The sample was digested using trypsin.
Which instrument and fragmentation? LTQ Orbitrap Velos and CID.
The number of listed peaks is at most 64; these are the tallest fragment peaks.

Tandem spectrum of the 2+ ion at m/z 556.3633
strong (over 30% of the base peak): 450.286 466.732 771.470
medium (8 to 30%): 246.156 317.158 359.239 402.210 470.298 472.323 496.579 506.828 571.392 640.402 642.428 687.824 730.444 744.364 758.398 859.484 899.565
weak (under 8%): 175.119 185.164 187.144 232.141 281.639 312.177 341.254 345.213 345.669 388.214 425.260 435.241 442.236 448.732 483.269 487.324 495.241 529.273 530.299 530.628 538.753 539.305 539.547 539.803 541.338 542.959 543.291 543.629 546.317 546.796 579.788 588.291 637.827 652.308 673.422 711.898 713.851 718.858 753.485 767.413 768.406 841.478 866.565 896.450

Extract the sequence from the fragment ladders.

Precursor record: m/z 556.3633 | charge 2+ | neutral mass 1110.712 Da.

Starting from water plus a proton (19.018), the y series reads from the C-terminus:
y1 175.119: +156.101 = R
y2 246.156: +71.037 = A
y3 359.239: +113.083 = L/I
y4 472.323: +113.084 = L/I
y5 571.392: +99.069 = V
y6 642.428: +71.036 = A
y7 771.470: +129.042 = a gap consistent with E
y8 899.565: +128.095 = K
From: last y ion; to: whole peptide (MH+); difference: 212.15 = tentatively L/I + V, order unknown

b series (read from the N-terminus; start 1.007, a proton):
b? 341.254: +340.247 = a gap, not read here
b? 470.298: +129.044 = a gap consistent with E
b? 541.338: +71.040 = A
b? 640.402: +99.064 = V
b? 753.485: +113.083 = L/I
b? 866.565: +113.080 = L/I
Interval from the last b ion to the full peptide (MH+ less H2O): 227.14 = tentatively A + R, or K + V, or L/I + N, or Q + V, order unknown

These steps get as far as {212.15}K{129.044}AVLLAR, leaving the gaps open. Any L could be I.

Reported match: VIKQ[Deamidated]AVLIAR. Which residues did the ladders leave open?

212.15 Da is VI, whose residues add up to 212.152.
129.044 Da is Q[Deamidated], whose residues add up to 129.043.
Whole peptide: calculated 1110.712 Da, measured 1110.712.

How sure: very high
What each peak is: 175.12 is y1, 185.16 is a2, 246.16 is y2, 341.25 is b3, 359.24 is y3, 450.29 is y8^2+, 470.30 is b4, 472.32 is y4, 506.83 is y9^2+, 541.34 is b5, 571.39 is y5, 640.40 is b6, 642.43 is y6, 753.49 is b7, 771.47 is y7, 866.57 is b8, 899.57 is y8